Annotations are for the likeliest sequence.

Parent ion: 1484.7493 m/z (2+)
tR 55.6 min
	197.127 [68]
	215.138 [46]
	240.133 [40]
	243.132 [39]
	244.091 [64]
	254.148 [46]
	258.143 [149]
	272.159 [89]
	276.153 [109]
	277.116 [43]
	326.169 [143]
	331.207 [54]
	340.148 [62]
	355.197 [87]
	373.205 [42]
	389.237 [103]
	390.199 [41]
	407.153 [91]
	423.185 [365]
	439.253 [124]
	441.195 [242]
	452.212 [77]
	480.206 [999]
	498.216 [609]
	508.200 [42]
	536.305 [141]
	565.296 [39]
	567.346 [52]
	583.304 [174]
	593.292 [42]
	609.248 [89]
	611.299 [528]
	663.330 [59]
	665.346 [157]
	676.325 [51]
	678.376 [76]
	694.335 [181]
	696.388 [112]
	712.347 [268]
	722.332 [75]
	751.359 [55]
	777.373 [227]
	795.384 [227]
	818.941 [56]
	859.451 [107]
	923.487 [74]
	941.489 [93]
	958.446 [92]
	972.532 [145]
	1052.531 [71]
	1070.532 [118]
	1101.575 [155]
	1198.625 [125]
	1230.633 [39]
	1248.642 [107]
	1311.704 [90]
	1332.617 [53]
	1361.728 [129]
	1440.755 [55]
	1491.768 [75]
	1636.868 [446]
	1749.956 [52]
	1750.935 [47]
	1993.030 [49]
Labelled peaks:
276.15 y2 +EK
389.24 y3 +I
536.31 y4 +F
665.35 y5 +E
941.49 y7 +YI
1070.53 y8 +E
1198.63 y9 +K
1311.70 y10 +L
1440.76 y11 +E
1636.87 y13 +PV
818.94 y13++
1749.96 y14 +L
1993.03 y16 +DQ
340.15 b3 +[Gln->pyro-Glu]-QDL
441.20 b4 +T
498.22 b5 +G
611.30 b6 +L
712.35 b7 +T
1332.62 b12
258.14 y2-H2O
923.49 y7-H2O
1052.53 y8-H2O
423.19 b4-H2O
480.21 b5-H2O
593.29 b6-H2O
694.34 b7-H2O
795.38 b8-H2O
958.45 b9-H2O
583.30 a6
197.13 int. PV
215.14 int. LT
243.13 int. EL
244.09 int. DQ
254.15 int. LTG-H2O
272.16 int. LTG
277.12 int. EF
326.17 int. PVE
373.21 int. TGLT
390.20 int. IEF
407.15 int. YDQ
439.25 int. LPVE
508.20 int. TYDQ
567.35 int. PVELK
696.39 int. PVELKE
Peptide: [Gln->pyro-Glu]-QDLTGLTTYDQLPVELKEYIEFIEK
Confidence in the match: 0.99
Not ruled out: none
Elemental formula: C137H210N28O45
Calculated monoisotopic mass: 2967.5005 Da
Error: -5.5 ppm
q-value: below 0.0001
Source protein: Adenylosuccinate synthetase (purA, A5FHR3)
Taxon: Flavobacterium johnsoniae
Observed mass: 2967.484 Da
Order not shown by the fragments: Q1-L3, T8-Y9, D10-Q11, P13-V14, Y19-I20, E24-K25

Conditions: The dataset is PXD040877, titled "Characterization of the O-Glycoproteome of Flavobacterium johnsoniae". Sample origin: Flavobacterium johnsoniae UW101. Conditions of this sample: strain: UW101; material: soluble fraction; extract: SDS-PAGE gel bands, trypsin digest. The proteins had been digested by trypsin. Instrument of acquisition: Orbitrap Fusion Lumos.